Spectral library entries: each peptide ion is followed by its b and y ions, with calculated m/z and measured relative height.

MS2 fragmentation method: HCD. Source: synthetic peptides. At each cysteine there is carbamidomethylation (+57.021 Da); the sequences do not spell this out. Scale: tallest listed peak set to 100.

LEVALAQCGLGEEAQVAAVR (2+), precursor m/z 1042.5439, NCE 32
175.119 32 y(1)
243.134 100 b(2)
274.187 16 y(2)
342.202 79 b(3)
345.224 33 y(3)
413.239 78 b(4)
416.262 50 y(4)
515.330 22 y(5)
526.324 17 b(5)
597.361 15 b(6)
643.389 16 y(6)
714.426 33 y(7)
725.419 5 b(7)
744.367 3 y(14) 2+
843.468 31 y(8)
885.450 3 b(8)
942.471 3 b(9)
972.511 20 y(9)
1029.532 92 y(10)
1142.616 18 y(11)
1199.638 69 y(12)
1359.669 80 y(13)
1487.727 49 y(14)
1558.764 65 y(15)
1671.848 13 y(16)
1742.885 5 y(17)

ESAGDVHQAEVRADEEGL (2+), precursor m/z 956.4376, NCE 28
189.123 5 y(2)
217.082 9 b(2)
288.119 2 b(3)
460.167 21 b(5)
559.236 15 b(6)
633.273 4 y(6)
640.305 5 b(12) 2+
675.823 3 b(13) 2+
677.323 85 y(12) 2+
696.295 39 b(7)
726.857 45 y(13) 2+
733.337 25 b(14) 2+
784.371 8 y(14) 2+
789.374 40 y(7)
797.858 17 b(15) 2+
812.882 28 y(15) 2+
824.353 37 b(8)
848.400 30 y(16) 2+
862.380 34 b(16) 2+
888.442 42 y(8)
890.890 24 b(17) 2+
891.916 27 y(17) 2+
895.390 17 b(9)
1017.485 41 y(9)
1024.433 18 b(10)
1088.522 100 y(10)
1123.501 10 b(11)
1216.580 92 y(11)
1279.603 3 b(12)
1353.639 78 y(12)
1452.708 16 y(13)
1465.667 4 b(14)
1567.735 4 y(14)
1624.756 4 y(15)

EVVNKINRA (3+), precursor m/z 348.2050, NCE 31
246.156 3 y(2)
301.193 17 y(5) 2+
342.208 2 b(6) 2+
358.214 28 y(6) 2+
360.199 55 y(3)
399.229 8 b(7) 2+
407.748 8 y(7) 2+
473.283 100 y(4)
601.378 39 y(5)
715.421 27 y(6)

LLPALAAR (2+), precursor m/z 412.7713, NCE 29
175.119 3 y(1)
215.642 1 y(4) 2+
227.175 9 b(2)
246.156 1 y(2)
299.687 100 y(6) 2+
317.193 9 y(3)
324.228 1 b(3)
356.229 1 y(7) 2+
395.265 1 b(4)
430.277 31 y(4)
501.314 32 y(5)
598.367 78 y(6)
711.451 1 y(7)

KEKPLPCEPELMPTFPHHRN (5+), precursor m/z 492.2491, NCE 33
133.061 9 y(1)
213.614 1 y(3) 2+
242.150 1 b(4) 2+
258.145 2 b(2)
282.143 14 y(4) 2+
289.162 6 y(2)
328.172 13 b(8) 3+
330.670 19 y(5) 2+
335.839 19 y(8) 3+
379.519 1 y(9) 3+
386.240 3 b(3)
404.204 15 y(6) 2+
426.221 12 y(3)
427.234 6 b(7) 2+
454.728 9 y(7) 2+
492.579 8 y(12) 3+
503.254 100 y(8) 2+
540.281 9 b(9) 2+
563.280 8 y(4)
568.775 9 y(9) 2+
596.377 8 b(5)
604.803 35 b(10) 2+
625.317 3 y(10) 2+
660.332 42 y(5)
661.345 35 b(11) 2+
689.838 3 y(11) 2+
807.401 7 y(6)
908.449 4 y(7)
982.503 5 b(8)
1005.501 1 y(8)
1208.598 2 b(10)

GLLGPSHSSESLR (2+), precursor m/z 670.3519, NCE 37
171.113 25 b(2)
175.119 29 y(1)
284.197 9 b(3)
288.203 2 y(2)
341.218 4 b(4)
375.235 19 y(3)
408.204 43 y(7) 2+
451.720 14 y(8) 2+
500.246 36 y(9) 2+
504.278 6 y(4)
528.757 73 y(10) 2+
585.299 24 y(11) 2+
591.310 31 y(5)
641.841 2 y(12) 2+
662.362 3 b(7)
678.342 95 y(6)
815.401 48 y(7)
902.433 45 y(8)
965.469 3 b(10)
999.485 66 y(9)
1056.507 100 y(10)
1169.591 19 y(11)

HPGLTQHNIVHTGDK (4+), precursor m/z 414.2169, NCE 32
147.113 37 y(1)
210.608 1 y(4) 2+
235.119 81 b(2)
262.140 22 y(2)
279.138 14 y(5) 2+
292.140 12 b(3)
295.159 1 y(8) 3+
317.669 15 b(6) 2+
319.161 41 y(3)
328.672 4 y(6) 2+
340.846 6 y(9) 3+
386.198 23 b(7) 2+
405.224 22 b(4)
420.209 100 y(4)
442.235 4 y(8) 2+
443.220 67 b(8) 2+
445.902 2 b(12) 3+
499.762 21 b(9) 2+
503.252 7 b(14) 3+
506.267 25 y(14) 3+
506.272 25 b(5)
510.765 27 y(9) 2+
549.296 9 b(10) 2+
557.268 63 y(5)
625.318 13 y(11) 2+
634.331 24 b(6)
656.336 44 y(6)
681.860 7 y(12) 2+
710.371 20 y(13) 2+
769.420 16 y(7)
771.390 4 b(7)
883.463 23 y(8)
1020.522 9 y(9)

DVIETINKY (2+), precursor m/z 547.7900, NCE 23
182.081 23 y(1)
215.103 100 b(2)
310.176 13 y(2)
319.679 1 y(5) 2+
328.187 38 b(3)
384.200 1 y(6) 2+
424.219 22 y(3)
440.742 73 y(7) 2+
457.229 15 b(4)
490.277 2 y(8) 2+
537.303 15 y(4)
558.277 10 b(5)
638.351 51 y(5)
671.361 5 b(6)
767.393 75 y(6)
785.404 3 b(7)
880.477 78 y(7)
913.499 5 b(8)

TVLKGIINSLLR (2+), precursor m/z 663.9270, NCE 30
175.119 6 y(1)
201.123 39 b(2)
288.203 1 y(2)
314.207 10 b(3)
401.287 1 y(3)
442.302 2 b(4)
488.319 3 y(4)
499.324 5 b(5)
507.327 42 y(9) 2+
563.869 45 y(10) 2+
602.362 11 y(5)
612.408 6 b(6)
613.403 5 y(11) 2+
715.446 21 y(6)
725.492 1 b(7)
828.530 9 y(7)
839.535 1 b(8)
885.552 100 y(8)
1013.647 28 y(9)
1126.731 18 y(10)
1152.735 1 b(11)

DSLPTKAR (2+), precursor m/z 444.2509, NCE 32
175.119 16 y(1)
203.066 17 b(2)
286.679 43 y(5) 2+
343.221 6 y(6) 2+
374.251 6 y(3)
475.299 14 y(4)
572.352 100 y(5)
685.436 3 y(6)